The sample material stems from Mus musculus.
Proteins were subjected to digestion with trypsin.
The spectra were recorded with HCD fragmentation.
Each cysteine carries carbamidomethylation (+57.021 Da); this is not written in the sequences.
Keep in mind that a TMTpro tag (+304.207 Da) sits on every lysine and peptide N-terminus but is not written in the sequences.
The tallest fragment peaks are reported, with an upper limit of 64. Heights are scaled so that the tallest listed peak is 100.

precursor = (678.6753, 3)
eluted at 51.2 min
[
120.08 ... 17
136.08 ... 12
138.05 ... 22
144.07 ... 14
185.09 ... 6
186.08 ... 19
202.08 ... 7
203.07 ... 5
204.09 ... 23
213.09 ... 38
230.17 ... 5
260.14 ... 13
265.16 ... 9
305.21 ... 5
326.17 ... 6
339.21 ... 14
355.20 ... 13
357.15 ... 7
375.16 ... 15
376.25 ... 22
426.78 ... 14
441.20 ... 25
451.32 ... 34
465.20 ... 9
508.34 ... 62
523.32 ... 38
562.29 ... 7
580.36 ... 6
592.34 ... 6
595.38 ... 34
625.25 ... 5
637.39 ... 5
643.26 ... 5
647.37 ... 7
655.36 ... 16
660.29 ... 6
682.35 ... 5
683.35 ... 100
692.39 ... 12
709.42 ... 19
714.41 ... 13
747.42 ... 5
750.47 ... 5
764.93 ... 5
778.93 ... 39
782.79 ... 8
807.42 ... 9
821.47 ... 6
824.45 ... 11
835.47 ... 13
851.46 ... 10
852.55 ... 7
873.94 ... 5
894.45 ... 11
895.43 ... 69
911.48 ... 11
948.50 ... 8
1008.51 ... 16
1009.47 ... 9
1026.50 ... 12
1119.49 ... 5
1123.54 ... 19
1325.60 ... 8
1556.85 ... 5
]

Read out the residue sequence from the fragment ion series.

The precursor sits at m/z 678.6753 with charge 3+, so the neutral mass is 2033.004 Da.

y fragments, read from the C-terminus, starting with one water and one proton (19.018):
y1 451.32: +432.30 = K(+304.21)
y2 508.34: +57.02 = G
y3 595.38: +87.04 = S
y4 709.42: +114.04 = N
y5 824.45: +115.03 = D
y6 911.48: +87.03 = S
y7 1026.50: +115.02 = D
From the last y ion to the intact peptide (MH+): 1007.51 = a gap (residues unknown)

Reading from the N-terminal end, the b series starts at a proton (1.007):
b1 376.25: +375.24 = A with the terminal +304.21
b2 523.32: +147.07 = F
b3 683.35: +160.03 = C(+57.02)
b5 895.43: +212.08 = a gap (could be D + P, in either order)
b6 1008.51: +113.08 = L/I
b7 1123.54: +115.03 = D
b9 1325.60: +202.06 = a gap (could be A + M, or D + S, in either order)

That gives AFC[212.08 Da]LDSDNSGK; these steps do not settle the rest. Leu and Ile weigh the same, so both are written L.

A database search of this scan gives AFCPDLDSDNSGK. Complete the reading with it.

The gap of 212.08 is PD, calculated 212.080.
The whole peptide comes to 2033.002 Da, against 2033.004 measured.

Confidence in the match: 99%
Labelled peaks: y1 at 451.32, y2 at 508.34, y3 at 595.38, y4 at 709.42, y5 at 824.45, y6 at 911.48, y7 at 1026.50, b1 at 376.25, b2 at 523.32, b3 at 683.35, b5 at 895.43, b6 at 1008.51, b7 at 1123.54, b9 at 1325.60, y4-NH3 at 692.39, y5-NH3 at 807.42, y6-NH3 at 894.45, y7-NH3 at 1009.47, a3 at 655.36, int PD-CO at 185.09, int NS at 202.08, int DS at 203.07, int PD at 213.09, int PDL at 326.17, int PDLD at 441.20, int PDLDSD at 643.26, immonium F at 120.08, intact tag at 305.21